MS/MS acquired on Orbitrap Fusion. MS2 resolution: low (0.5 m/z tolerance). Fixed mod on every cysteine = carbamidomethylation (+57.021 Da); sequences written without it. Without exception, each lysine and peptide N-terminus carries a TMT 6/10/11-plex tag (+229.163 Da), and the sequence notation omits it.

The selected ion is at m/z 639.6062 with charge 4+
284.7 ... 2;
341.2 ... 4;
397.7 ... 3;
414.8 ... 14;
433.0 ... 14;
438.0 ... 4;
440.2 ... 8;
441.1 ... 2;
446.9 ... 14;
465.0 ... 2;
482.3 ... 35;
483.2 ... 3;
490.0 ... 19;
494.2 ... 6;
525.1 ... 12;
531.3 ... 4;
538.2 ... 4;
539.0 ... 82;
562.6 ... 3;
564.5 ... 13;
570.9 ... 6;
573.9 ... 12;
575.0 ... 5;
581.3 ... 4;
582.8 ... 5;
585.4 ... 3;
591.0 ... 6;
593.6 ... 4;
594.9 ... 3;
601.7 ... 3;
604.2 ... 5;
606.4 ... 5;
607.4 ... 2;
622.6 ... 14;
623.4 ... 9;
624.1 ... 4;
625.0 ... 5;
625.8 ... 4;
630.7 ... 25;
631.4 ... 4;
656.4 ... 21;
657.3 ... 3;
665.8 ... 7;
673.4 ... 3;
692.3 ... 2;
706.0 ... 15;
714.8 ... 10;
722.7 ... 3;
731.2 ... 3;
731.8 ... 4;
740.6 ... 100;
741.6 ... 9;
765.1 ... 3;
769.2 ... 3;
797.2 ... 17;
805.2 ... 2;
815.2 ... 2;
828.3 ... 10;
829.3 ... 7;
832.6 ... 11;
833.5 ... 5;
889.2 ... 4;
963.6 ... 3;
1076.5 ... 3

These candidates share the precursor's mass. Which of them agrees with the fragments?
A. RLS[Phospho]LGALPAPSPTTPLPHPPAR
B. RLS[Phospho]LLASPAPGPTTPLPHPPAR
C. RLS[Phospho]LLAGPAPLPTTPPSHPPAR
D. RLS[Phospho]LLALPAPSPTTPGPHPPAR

D; RLS[Phospho]LLALPAPSPTTPGPHPPAR. Matched b and y ion counts: 6 for A, 11 for B, 11 for C and 25 for D.

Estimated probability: 0.99
Annotated peaks: b3-H3PO4++ at 284.7 | b4-H3PO4++ at 341.2 | y8++ at 414.8 | y4 at 440.2 | y4 13C at 441.1 | b5++ at 446.9 | b6++ or b2-NH3 at 482.3 | b7-H3PO4++ at 490.0 | b7++ at 539.0 | y11++ at 564.5 | b9-H3PO4++ at 573.9 | b10-H3PO4++ at 622.6 | y19+++ at 630.7 | y13++ or y6-H2O at 656.4 | b11++ or b12-H3PO4++ at 714.8 | y15++ at 740.6 | b13-H3PO4++ at 765.1 | y16++ at 797.2 | y8 at 828.3 | y17++ at 832.6 | y18++ at 889.2 | b6 at 963.6